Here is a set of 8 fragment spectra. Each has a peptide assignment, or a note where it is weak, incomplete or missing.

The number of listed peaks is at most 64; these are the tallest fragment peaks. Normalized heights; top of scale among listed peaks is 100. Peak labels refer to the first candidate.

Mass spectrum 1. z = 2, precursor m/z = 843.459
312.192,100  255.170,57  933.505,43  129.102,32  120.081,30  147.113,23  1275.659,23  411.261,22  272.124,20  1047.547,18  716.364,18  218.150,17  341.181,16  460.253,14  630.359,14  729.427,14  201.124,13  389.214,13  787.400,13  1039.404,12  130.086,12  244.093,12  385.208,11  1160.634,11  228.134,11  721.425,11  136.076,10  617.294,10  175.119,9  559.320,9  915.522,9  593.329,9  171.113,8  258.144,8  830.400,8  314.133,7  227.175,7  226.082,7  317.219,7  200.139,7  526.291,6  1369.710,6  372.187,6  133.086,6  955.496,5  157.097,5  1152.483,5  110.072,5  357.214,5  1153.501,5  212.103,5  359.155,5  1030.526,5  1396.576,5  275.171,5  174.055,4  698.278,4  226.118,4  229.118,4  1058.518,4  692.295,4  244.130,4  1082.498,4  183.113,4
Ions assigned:
  147.113 y1
  218.150 y2
  317.219 y3
  593.329 y5
  721.425 y6
  933.505 y8
  1047.547 y9
  1160.634 y10
  1275.659 y11
  255.170 b2
  312.192 b3
  411.261 b4
  526.291 b5
  1369.710 b12
  129.102 y1-H2O
  130.086 y1-NH3
  200.139 y2-H2O
  201.124 y2-NH3
  1030.526 y9-NH3
  227.175 a2
  157.097 int. GV
  171.113 int. IG
  212.103 int. NP
  228.134 int. IN
  229.118 int. DI
  244.130 int. DK
  272.124 int. GVD
  341.181 int. PDK
  385.208 int. IGVD
  617.294 int. PDKFE
  716.364 int. PDKFEV
  120.081 imm(F)
Peptide: [Formyl]-IIGVDINPDKFEVAK
ID confidence: 90%

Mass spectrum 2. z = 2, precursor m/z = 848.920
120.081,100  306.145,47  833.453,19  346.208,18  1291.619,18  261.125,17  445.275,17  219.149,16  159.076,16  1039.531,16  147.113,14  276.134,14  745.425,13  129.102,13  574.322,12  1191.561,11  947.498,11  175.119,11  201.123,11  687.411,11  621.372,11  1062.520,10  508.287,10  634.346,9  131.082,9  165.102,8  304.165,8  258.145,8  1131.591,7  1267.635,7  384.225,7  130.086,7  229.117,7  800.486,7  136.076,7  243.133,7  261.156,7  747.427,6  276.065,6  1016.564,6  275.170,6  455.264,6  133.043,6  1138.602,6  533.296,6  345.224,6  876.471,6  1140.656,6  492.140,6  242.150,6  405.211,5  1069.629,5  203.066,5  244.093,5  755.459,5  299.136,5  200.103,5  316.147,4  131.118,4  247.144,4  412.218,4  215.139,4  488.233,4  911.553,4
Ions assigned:
  147.113 y1
  275.170 y2
  346.208 y3
  445.275 y4
  574.322 y5
  687.411 y6
  800.486 y7
  1016.564 y9
  1131.591 y10
  1291.619 y11
  159.076 b2
  306.145 b3
  405.211 b4
  129.102 y1-H2O
  130.086 y1-NH3
  258.145 y2-NH3
  131.082 a2
  200.103 int. AQ
  201.123 int. EV-CO
  203.066 int. DS
  215.139 int. EI-CO
  219.149 int. FV-CO
  229.117 int. EV
  243.133 int. EI
  247.144 int. FV
  276.065 int. C[Carbamidomethyl]D
  492.140 int. C[Carbamidomethyl]DSE
  120.081 imm(F)
  133.043 imm(C(cam))
Peptide: SAFVC[Carbamidomethyl]DSEILEVAQK as its M+1 isotope
ID confidence: 99%

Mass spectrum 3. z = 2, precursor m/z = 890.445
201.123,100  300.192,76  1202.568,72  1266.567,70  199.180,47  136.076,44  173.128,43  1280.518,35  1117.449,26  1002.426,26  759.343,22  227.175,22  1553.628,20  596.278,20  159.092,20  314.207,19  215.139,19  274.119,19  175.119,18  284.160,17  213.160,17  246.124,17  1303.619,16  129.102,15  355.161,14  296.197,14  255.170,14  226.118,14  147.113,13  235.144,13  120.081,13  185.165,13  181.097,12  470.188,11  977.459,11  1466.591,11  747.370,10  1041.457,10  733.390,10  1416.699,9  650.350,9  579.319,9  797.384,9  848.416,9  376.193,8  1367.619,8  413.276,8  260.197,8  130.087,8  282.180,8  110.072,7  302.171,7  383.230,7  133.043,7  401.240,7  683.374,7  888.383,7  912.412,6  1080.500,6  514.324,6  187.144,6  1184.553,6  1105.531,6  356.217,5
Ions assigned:
  147.113 y1
  260.197 y2
  579.319 y4
  650.350 y5
  797.384 y6
  912.412 y7
  1041.457 y8
  1266.567 y10
  1367.619 y11
  201.123 b2
  300.192 b3
  413.276 b4
  514.324 b5
  129.102 y1-H2O
  130.087 y1-NH3
  733.390 y6-CH4SO
  848.416 y7-CH4SO
  977.459 y8-CH4SO
  1202.568 y10-CH4SO
  1303.619 y11-CH4SO
  1416.699 y12-CH4SO
  282.180 b3-H2O
  1184.553 b11-NH3
  173.128 a2
  296.197 int. VLT-H2O
  314.207 int. VLT
  355.161 int. PQE
  470.188 int. PQED
  159.092 imm(W)
Peptide: SLVLTPQEDM[Oxidation]ATW[Dioxidation]LK
ID confidence: 85%

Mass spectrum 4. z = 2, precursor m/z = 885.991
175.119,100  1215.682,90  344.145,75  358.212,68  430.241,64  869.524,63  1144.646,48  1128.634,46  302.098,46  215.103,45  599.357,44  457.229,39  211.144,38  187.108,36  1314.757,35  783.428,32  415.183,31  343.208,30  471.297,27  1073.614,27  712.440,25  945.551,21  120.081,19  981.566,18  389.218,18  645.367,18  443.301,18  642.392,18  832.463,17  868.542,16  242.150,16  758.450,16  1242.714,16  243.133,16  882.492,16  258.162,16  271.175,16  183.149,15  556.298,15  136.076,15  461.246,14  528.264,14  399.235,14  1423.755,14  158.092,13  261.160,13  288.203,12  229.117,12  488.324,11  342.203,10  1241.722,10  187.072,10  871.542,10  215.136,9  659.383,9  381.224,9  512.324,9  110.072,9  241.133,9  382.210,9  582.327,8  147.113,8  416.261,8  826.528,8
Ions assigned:
  175.119 y1
  343.208 y3
  430.241 y4
  642.392 y6
  832.463 y7
  945.551 y8
  1073.614 y9
  1144.646 y10
  1215.682 y11
  1314.757 y12
  215.103 b2
  344.145 b3
  457.229 b4
  556.298 b5
  158.092 y1-NH3
  187.108 a2
  229.117 int. VE
  242.150 int. QL
  243.133 int. EL
  342.203 int. VEL
Peptide: DVELVAAQLW[Trp->Kynurenin]LVSPAR
ID confidence: 90%

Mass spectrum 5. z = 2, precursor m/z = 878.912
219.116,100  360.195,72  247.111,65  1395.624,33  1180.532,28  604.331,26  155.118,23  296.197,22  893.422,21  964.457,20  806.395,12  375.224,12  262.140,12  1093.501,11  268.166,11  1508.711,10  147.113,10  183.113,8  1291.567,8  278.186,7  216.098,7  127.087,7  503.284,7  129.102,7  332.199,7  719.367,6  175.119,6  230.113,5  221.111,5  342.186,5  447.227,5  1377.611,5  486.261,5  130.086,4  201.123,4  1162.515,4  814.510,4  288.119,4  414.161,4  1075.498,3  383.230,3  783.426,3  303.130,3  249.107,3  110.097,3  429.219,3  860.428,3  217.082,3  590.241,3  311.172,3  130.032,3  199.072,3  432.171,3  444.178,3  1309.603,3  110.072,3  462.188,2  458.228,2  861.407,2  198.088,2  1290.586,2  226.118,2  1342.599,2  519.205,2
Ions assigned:
  147.113 y1
  262.140 y2
  375.224 y3
  503.284 y4
  604.331 y5
  806.395 y7
  893.422 y8
  964.457 y9
  1093.501 y10
  1180.532 y11
  1395.624 y13
  1508.711 y14
  247.111 b2
  360.195 b3
  447.227 b4
  129.102 y1-H2O
  130.086 y1-NH3
  486.261 y4-NH3
  1075.498 y10-H2O
  1162.515 y11-H2O
  1290.586 y12-H2O
  1291.567 y12-NH3
  1377.611 y13-H2O
  183.113 b2-CH4SO
  296.197 b3-CH4SO
  342.186 b3-H2O
  383.230 b4-CH4SO
  429.219 b4-H2O
  219.116 a2
  332.199 a3
  198.088 int. SQ-H2O
  199.072 int. SE-H2O
  201.123 int. IS
  216.098 int. SQ
  217.082 int. SE
  230.113 int. TQ
  288.119 int. SEA
  303.130 int. SQS
  432.171 int. SQSE
  458.228 int. DTQL
Peptide: M[Oxidation]VISQSEASSDTQLDK as its M+2 isotope
ID confidence: 99%

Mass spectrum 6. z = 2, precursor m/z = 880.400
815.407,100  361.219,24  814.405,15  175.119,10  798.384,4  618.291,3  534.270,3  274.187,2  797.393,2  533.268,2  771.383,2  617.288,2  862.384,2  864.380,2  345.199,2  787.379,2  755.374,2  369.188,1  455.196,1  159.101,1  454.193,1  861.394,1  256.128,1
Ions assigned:
  787.379 b8
Peptide: GLPSGM[Oxidation]VEYFVDEDGK as its M+1 isotope
ID confidence: 30%

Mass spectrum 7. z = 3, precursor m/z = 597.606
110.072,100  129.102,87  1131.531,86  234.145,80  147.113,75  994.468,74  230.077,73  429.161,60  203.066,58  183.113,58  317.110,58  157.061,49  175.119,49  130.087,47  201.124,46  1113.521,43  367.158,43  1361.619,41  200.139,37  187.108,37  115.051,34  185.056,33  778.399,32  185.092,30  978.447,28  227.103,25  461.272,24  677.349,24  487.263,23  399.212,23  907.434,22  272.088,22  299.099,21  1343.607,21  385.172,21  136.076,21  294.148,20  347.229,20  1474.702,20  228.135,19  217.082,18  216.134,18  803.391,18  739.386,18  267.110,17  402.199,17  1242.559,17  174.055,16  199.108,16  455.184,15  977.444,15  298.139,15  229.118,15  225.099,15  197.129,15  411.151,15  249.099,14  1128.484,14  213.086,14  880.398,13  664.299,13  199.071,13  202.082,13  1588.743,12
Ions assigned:
  147.113 y1
  234.145 y2
  347.229 y3
  461.272 y4
  677.349 y6
  778.399 y7
  907.434 y8
  994.468 y9
  1131.531 y10
  1361.619 y12
  1474.702 y13
  1588.743 y14
  203.066 b2
  317.110 b3
  129.102 y1-H2O
  130.087 y1-NH3
  216.134 y2-H2O
  977.444 y9-NH3
  1113.521 y10-H2O
  1242.559 y11-H2O
  1343.607 y12-H2O
  185.056 b2-H2O
  299.099 b3-H2O
  183.113 int. LS-H2O
  199.071 int. SE-H2O
  200.139 int. NI-CO
  201.124 int. LS
  202.082 int. N[Deamidated]N-CO
  217.082 int. SE
  225.099 int. HS
  228.135 int. NI
  230.077 int. N[Deamidated]N
  249.099 int. EH-H2O
  267.110 int. EH
  110.072 imm(H)
Peptide: SN[Deamidated]NITEHSETSENLSK
ID confidence: 65%
Close rivals: SNN[Deamidated]ITEHSETSENLSK, probability 25%

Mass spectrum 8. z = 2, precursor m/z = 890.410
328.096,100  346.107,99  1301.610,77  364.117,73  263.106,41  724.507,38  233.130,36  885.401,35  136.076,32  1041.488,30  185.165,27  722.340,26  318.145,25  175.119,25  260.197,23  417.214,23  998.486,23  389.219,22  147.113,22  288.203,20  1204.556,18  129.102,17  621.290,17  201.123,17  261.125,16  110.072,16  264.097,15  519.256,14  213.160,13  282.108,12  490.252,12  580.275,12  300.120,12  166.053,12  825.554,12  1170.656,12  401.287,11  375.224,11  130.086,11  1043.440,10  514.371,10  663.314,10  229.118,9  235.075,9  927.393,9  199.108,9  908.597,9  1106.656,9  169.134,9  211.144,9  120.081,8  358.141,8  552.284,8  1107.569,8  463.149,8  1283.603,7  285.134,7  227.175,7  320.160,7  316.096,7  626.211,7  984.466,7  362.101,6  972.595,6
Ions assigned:
  147.113 y1
  260.197 y2
  375.224 y3
  490.252 y4
  621.290 y5
  722.340 y6
  885.401 y7
  984.466 y8
  1041.488 y9
  1204.556 y10
  1301.610 y11
  364.117 b3
  129.102 y1-H2O
  130.086 y1-NH3
  1283.603 y11-H2O
  300.120 b3-CH4SO
  346.107 b3-H2O
  318.145 int. PYG
  320.160 int. YGV
  362.101 int. MDD
  417.214 int. PYGV
  463.149 int. TMDD
  580.275 int. PYGVY
  136.076 imm(Y)
Peptide: ESM[Oxidation]LPYGVYTMDDLK as its M+2 isotope
ID confidence: 99%

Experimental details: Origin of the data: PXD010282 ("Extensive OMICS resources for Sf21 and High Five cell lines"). The study's record names Spodoptera frugiperda and Trichoplusia ni. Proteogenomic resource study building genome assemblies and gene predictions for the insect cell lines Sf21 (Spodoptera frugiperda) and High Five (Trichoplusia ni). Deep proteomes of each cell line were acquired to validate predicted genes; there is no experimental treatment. Protease: trypsin. Charge deconvolution was applied to those fragments whose charge was readable.